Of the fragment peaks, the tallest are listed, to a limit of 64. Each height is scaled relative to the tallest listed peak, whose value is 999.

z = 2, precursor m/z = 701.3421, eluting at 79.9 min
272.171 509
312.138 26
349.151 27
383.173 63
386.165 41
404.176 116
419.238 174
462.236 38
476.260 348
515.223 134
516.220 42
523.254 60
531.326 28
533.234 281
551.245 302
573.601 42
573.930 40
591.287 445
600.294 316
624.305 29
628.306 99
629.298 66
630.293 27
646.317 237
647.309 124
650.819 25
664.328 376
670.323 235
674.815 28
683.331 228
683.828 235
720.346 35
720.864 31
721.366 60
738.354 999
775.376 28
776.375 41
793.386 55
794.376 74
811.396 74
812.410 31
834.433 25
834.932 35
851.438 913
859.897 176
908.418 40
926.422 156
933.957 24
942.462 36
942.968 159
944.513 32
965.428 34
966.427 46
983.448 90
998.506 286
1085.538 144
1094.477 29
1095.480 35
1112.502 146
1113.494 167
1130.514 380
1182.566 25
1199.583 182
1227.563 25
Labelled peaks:
272.171: y2
419.238: y3
476.260: y4
591.287: y5
738.354: y6
851.438: y7
998.506: y8
1085.538: y9
1199.583: y10
600.294: y10^2
650.819: y11^2
404.176: b4
551.245: b5
664.328: b6
811.396: b7
926.422: b8
983.448: b9
1130.514: b10
1227.563: b11
720.346: y6-H2O
386.165: b4-H2O
533.234: b5-H2O
646.317: b6-H2O
793.386: b7-H2O
794.376: b7-NH3
908.418: b8-H2O
965.428: b9-H2O
1112.502: b10-H2O
1113.494: b10-NH3
349.151: internal NSF
462.236: internal NSFI
523.254: internal FIFD
First choice: TTNSFIFDGFPR (0.99)
PTMs: none
Mass error: -2.0 ppm
Bond coverage: 11 of 11

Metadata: Digestion: trypsin. Instrument: LTQ Orbitrap Velos, CID.